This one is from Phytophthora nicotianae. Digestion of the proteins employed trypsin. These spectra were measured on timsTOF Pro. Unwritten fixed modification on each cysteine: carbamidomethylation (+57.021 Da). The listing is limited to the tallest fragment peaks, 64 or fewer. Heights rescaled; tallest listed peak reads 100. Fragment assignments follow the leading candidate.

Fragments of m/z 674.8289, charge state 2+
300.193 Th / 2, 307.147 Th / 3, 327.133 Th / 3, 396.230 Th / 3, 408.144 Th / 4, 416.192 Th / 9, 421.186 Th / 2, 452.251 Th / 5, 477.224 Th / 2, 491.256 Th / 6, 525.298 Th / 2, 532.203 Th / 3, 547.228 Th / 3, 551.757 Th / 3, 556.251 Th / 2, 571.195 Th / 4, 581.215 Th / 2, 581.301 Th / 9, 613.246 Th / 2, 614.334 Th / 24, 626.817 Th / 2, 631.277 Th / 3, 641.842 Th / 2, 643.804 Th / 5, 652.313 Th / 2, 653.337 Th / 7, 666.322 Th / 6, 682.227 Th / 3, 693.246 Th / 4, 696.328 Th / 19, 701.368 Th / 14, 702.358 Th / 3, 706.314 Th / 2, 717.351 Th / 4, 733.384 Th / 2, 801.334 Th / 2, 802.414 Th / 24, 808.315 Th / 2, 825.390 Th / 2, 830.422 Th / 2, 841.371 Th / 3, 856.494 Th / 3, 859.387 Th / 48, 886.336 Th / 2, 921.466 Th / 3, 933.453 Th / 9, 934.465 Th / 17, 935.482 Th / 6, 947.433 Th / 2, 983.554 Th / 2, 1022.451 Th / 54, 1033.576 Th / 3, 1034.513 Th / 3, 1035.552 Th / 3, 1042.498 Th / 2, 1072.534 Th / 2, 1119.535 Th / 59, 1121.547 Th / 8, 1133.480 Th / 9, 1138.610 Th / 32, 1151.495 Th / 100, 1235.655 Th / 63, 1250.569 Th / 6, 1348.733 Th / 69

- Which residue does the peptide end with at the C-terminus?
  Lysine (K)

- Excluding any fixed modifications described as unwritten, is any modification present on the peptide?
  No, none.

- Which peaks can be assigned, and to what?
  307.147  y2
416.192  b3
547.228  b4
551.757  y9-17(2+)
614.334  y5
666.322  prec-17(2+)
701.368  y6
802.414  y7
933.453  y8
1042.498  b9
1119.535  y9

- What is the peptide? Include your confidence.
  {"TQWMTSPPICK": "almost certain"}
Likely interfering peptide: VVEYYDEFASK, charge 2, m/z 675.32; its peaks: y4 452.251, y7 859.387, y8 1022.451, y9 1151.495